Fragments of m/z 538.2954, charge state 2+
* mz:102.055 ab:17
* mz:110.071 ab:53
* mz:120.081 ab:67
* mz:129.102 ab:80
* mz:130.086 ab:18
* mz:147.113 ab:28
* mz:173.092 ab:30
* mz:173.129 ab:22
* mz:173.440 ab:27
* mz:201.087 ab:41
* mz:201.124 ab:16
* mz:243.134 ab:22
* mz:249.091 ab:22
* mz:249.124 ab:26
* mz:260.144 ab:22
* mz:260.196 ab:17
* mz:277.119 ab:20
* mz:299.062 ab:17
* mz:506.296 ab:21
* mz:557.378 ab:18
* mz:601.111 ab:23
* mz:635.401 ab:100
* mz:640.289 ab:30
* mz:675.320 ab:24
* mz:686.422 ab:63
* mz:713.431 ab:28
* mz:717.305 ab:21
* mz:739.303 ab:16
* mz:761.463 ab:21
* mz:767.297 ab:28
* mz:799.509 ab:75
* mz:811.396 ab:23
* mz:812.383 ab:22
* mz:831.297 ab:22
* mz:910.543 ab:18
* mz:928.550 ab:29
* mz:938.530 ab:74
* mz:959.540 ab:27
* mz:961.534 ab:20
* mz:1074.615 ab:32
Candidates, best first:
1) M(ox)EIERILGV, confident
Mods: oxidation on M1 | Elemental formula: C46H82N12O15S | Monoisotopic mass: 1074.5743 Da | Source protein: Cytoplasmic dynein 1 heavy chain 1 (DYNC1H1, Q14204) | Protein positions: 905-913 | Taxon: Homo sapiens | Measured neutral mass: 1074.576 Da
Fragment matches: 799.51 = y7, 686.42 = y6, 928.55 = y8, 675.32 = b5, 249.09 = a2, 506.30 = precursor-CH4SO²⁺, 557.38 = y5, 910.54 = y8-H2O, 102.06 = E immonium

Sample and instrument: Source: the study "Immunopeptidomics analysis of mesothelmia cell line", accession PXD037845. Species of origin: Homo sapiens. The peptides were measured without protease digestion. Instrument of acquisition: Orbitrap Fusion.